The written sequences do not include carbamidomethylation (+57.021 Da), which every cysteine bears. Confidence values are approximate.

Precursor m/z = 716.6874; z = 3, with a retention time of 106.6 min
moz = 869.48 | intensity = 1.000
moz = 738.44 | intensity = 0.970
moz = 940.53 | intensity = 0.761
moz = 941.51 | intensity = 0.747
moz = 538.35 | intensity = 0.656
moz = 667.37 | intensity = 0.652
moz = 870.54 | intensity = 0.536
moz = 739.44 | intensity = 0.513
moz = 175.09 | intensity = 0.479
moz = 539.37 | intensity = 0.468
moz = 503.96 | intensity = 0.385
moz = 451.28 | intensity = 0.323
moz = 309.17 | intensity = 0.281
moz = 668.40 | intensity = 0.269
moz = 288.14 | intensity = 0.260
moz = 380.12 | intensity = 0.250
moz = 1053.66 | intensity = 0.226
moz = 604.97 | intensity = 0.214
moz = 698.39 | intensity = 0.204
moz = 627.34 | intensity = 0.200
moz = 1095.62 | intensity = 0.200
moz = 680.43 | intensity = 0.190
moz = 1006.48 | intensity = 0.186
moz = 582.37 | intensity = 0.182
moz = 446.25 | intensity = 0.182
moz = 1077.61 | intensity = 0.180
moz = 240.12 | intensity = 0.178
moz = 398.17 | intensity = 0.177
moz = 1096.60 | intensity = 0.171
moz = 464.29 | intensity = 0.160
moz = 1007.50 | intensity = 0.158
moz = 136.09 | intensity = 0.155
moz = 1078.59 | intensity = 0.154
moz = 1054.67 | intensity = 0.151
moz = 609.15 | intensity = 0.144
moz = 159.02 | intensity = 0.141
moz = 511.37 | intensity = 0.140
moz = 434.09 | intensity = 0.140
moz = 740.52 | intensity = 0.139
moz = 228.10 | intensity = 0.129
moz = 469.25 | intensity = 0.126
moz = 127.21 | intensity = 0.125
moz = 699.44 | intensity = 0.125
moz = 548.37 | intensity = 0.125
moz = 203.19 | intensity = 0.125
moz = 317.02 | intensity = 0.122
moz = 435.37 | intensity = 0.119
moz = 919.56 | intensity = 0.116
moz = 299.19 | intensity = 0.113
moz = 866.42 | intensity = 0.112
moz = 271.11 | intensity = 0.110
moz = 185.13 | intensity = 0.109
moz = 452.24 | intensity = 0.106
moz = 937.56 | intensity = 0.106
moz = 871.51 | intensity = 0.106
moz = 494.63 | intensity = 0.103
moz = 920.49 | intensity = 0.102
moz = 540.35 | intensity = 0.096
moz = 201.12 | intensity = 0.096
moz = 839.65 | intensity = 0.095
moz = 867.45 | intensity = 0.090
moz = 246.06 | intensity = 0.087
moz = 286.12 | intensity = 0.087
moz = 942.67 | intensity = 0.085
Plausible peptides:
#1 TGSAFYAPAASAIAMAESYLR [99%]
Precursor error: +2.2 ppm | Share of listed intensity explained: 64% | Bond coverage: 15 of 20 | From protein: Malate dehydrogenase (mdh, A9W386) | Taxon: Methylorubrum extorquens | Residues the ladder does not order: T1-S3, A4-F5, P8-A9, S11-A12
Peak assignments:
136.09,imm Y
175.09,y1
246.06,b3
288.14,y2
299.19,b4-H2O
435.37,y7 2+
446.25,b5-H2O
451.28,y3
452.24,y3 isotope
464.29,b5
469.25,b10 2+
503.96,b11-H2O 2+
538.35,y4
548.37,b12 2+
604.97,b13 2+
627.34,b6
667.37,y5
668.40,y5 isotope
698.39,b7
738.44,y6
739.44,y6 isotope
866.42,b9
869.48,y7
870.54,y7 isotope
937.56,b10
940.53,y8
1006.48,b11-H2O
1053.66,y9
1054.67,y9 isotope
1095.62,b12
1096.60,b12 isotope

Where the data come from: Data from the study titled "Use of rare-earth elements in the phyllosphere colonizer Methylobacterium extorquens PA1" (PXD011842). Sample species: Methylorubrum extorquens PA1. Sample conditions: strain: PA1; material: bacterial cells. Digestion was done with trypsin. Fragmentation by HCD; spectra measured on Orbitrap Fusion. Expect fragment mass errors of up to 0.5 m/z.